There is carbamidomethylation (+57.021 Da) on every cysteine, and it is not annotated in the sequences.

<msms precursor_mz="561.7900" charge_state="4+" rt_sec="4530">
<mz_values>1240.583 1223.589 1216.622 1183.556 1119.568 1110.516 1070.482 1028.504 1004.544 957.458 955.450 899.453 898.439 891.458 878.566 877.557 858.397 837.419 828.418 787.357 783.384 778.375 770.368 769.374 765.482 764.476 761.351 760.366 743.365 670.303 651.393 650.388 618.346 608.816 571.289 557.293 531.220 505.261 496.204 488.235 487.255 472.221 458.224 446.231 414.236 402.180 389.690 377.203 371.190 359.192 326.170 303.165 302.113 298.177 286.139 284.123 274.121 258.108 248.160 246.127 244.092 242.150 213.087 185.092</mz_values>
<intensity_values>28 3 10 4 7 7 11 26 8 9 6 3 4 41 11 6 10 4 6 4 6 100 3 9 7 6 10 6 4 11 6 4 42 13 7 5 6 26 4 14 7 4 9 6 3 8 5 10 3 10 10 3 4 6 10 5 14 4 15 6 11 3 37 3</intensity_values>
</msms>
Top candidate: GLDWVKEEAPDILCLQETK, probability 99%
PTMs: only the fixed ones
Molecular formula: C99H158N24O33S
Calculated monoisotopic mass: 2243.1144 Da
Precursor mass error: +7.3 ppm
Matched intensity: 77%
Bond coverage: 14 of 18
Species: Homo sapiens
Precursor neutral mass: 2243.131 Da
Order not fixed by the main ion series: G1-D3, K6-E7, T18-K19
Explained peaks:
185.092 → int PD-28
213.087 → int PD
242.150 → int LQ
246.127 → int LC-28
248.160 → y2
258.108 → int QE
274.121 → int LC
284.123 → int APD
286.139 → b3
302.113 → int DW
326.170 → int PDI
359.192 → y3-18
371.190 → int LQE
377.203 → y3
389.690 → y6^2+
402.180 → int CLQ
446.231 → y7^2+
458.224 → int KEEA
472.221 → b4
487.255 → y4-18
488.235 → y4-17
505.261 → y4
531.220 → int CLQE
571.289 → b5
608.816 → y10^2+
618.346 → y5
760.366 → y6-18
761.351 → y6-17
778.375 → y6
828.418 → b7
837.419 → y14^2+
891.458 → y7
957.458 → b8
1004.544 → y8
1028.504 → b9
1119.568 → y9
1216.622 → y10
1240.583 → b11

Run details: Organism of origin: Homo sapiens. Recorded for this sample: material: exosomes (extracellular vesicles) from AML blasts; clinical group: acute myeloid leukemia; method: LC-MS/MS, Q Exactive. The protein sample was treated with trypsin for digestion. Acquired with HCD fragmentation.